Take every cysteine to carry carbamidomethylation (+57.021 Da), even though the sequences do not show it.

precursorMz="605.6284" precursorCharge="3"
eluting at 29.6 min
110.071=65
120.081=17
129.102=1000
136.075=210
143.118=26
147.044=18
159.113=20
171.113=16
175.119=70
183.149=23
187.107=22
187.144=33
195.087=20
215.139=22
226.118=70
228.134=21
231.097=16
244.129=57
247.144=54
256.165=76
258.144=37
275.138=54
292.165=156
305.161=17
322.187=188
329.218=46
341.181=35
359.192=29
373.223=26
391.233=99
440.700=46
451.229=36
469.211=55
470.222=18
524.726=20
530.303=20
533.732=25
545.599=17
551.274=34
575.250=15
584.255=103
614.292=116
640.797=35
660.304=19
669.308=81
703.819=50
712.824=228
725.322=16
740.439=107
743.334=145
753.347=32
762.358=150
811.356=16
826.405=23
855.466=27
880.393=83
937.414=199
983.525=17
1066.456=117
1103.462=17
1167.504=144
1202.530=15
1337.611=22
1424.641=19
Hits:
1. YKVSGLTEGHEYEFR | firm, 99%
Elemental formula: C82H119N21O26
Error: -0.1 ppm
Backbone bonds with an ion: 14 of 14
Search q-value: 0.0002
Neutral mass: 1813.863 Da
Residues whose order the peaks leave open: none
Assignments: imm(H) 110.071 | imm(F) 120.081 | imm(Y) 136.075 | int. GL-CO 143.118 | int. VS-CO 159.113 | int. GL 171.113 | y1 175.119 | int. VS 187.107 | int. LT-CO 187.144 | int. GH 195.087 | int. LT 215.139 | y3²⁺ 226.118 | int. TE 231.097 | int. VSG 244.129 | int. SGL 258.144 | b2-NH3 275.138 | b2 292.165 | y2-NH3 305.161 | y2 322.187 | int. SGLT 359.192 | b3-H2O 373.223 | b3 391.233 | y6²⁺ 440.700 | y3 451.229 | y7²⁺ 469.211 | y8-H2O²⁺ 524.726 | y8²⁺ 533.732 | y14³⁺ 551.274 | y9-H2O²⁺ 575.250 | y9²⁺ 584.255 | y4 614.292 | y10²⁺ 640.797 | y11-H2O²⁺ 660.304 | y11²⁺ 669.308 | y12-H2O²⁺ 703.819 | y12²⁺ 712.824 | y5-H2O 725.322 | y5 743.334 | y13-H2O²⁺ 753.347 | y13²⁺ 762.358 | y14²⁺ 826.405 | y6 880.393 | y7 937.414 | y8 1066.456 | y9 1167.504 | y11 1337.611 | y12 1424.641

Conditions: Sample: Homo sapiens. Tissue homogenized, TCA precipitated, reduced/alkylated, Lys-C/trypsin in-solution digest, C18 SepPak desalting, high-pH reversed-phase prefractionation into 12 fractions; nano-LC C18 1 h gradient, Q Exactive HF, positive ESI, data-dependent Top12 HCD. Conditions of this sample: material: right atrium biopsy; clinical group: mitral valve regurgitation; fraction: 11. Digestion protease: trypsin. Method used for fragmentation: HCD.